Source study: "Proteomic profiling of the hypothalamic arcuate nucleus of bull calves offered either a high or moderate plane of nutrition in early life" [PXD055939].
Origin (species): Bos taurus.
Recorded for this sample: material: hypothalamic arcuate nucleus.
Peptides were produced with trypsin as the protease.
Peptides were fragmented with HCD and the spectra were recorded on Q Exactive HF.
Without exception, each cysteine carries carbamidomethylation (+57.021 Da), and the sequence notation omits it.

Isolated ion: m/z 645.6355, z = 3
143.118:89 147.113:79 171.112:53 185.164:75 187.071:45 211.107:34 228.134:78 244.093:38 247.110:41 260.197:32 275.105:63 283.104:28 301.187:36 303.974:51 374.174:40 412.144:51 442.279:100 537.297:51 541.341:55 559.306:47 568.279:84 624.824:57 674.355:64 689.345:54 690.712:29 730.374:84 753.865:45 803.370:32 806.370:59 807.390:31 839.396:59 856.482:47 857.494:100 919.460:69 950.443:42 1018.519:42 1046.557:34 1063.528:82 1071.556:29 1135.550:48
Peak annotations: 147.113 -> y(1)+ +K; 260.197 -> y(2)+ +I; 537.297 -> y(4)+ +NY; 674.355 -> y(5)+ +H; 1135.550 -> y(9)+; 568.279 -> y(9)++; 624.824 -> y(10)++ +I; 689.345 -> y(11)++ +E; 753.865 -> y(12)++ +E; 839.396 -> y(14)++ +GN; 1071.556 -> y(9)-CH4SO+; 412.144 -> b(5)-NH3+; 244.093 -> internal-GEG
Possible sequences: {"AGEGNEEISNM[Oxidation]IHNYIK": "99%"}
Precursor mass error: +0.4 ppm; Source protein: Kinesin-like protein KIF21A (KIF21A, A0AAA9S5G5); Organism: Bos taurus; Neutral mass: 1933.885 Da